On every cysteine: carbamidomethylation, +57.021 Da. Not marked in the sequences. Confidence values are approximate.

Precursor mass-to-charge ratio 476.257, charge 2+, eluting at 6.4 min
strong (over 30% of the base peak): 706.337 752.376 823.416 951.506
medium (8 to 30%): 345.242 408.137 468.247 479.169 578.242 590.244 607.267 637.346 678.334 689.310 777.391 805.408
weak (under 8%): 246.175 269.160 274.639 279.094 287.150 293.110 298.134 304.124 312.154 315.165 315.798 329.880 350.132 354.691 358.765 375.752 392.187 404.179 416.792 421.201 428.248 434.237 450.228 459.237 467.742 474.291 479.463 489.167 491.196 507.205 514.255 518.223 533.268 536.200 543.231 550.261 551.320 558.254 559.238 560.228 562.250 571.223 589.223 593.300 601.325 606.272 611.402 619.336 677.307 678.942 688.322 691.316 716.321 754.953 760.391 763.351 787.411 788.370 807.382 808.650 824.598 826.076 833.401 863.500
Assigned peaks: 474.291: y4 | 637.346: y5 +Y | 752.376: y6 +D | 823.416: y7 +A | 315.165: b3 +KAD | 607.267: b5 +YE | 706.337: b6 +V | 805.408: b7 +V | 619.336: y5-H2O | 298.134: b3-NH3 | 590.244: b5-NH3 | 688.322: b6-H2O | 689.310: b6-NH3 | 788.370: b7-NH3 | 467.742: precursor-NH3^2+ | 951.506: precursor | 279.094: int DY | 293.110: int YE | 350.132: int ADY | 408.137: int DYE | 507.205: int DYEV
Best match: KADYEVVK
Match confidence: secure
Close rivals: none in contention
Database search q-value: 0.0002; Organism: Periconia digitata; Stretches of unproven order: none

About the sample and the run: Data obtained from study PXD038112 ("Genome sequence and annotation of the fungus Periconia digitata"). This one is from Periconia digitata. Recorded for this sample: strain: Y3 (CNCM I-4278); material: mycelium. Digestion protease: trypsin. The instrument was timsTOF Pro.